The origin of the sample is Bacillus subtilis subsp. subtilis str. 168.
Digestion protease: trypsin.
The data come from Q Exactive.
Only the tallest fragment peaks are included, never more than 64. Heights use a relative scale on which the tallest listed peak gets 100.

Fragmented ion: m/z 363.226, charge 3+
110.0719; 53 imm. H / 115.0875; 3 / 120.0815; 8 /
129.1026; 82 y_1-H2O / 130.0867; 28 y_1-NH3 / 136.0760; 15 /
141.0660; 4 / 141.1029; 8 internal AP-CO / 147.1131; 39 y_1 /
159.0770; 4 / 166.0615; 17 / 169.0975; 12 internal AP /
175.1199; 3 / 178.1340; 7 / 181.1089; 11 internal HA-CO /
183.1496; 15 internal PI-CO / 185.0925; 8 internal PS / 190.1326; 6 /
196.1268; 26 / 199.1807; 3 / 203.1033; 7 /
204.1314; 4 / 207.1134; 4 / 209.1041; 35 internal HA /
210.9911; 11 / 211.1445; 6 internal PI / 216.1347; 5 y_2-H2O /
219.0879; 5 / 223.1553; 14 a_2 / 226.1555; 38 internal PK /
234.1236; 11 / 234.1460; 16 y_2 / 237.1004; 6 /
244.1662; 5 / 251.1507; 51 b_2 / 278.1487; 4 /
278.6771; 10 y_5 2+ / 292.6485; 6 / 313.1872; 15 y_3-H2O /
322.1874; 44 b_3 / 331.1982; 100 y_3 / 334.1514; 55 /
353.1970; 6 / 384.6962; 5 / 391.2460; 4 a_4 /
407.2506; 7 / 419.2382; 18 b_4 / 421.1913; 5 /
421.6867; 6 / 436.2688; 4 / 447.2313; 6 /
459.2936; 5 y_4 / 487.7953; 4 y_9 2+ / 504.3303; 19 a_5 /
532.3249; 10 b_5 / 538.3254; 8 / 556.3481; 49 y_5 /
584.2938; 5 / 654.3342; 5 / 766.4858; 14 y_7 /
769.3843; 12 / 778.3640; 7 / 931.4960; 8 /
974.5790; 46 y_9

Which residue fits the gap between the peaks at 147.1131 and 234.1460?
A residue mass of 87.0320, that of serine (S), matches the observed gap of 87.0329.

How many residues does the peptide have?
It contains 10 residues.

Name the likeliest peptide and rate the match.
- LHAPIPKPSK [0.99]

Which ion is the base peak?
The peak at m/z 331.1982 belongs to y_3, i.e. the last 3 residues (PSK), charge 1+.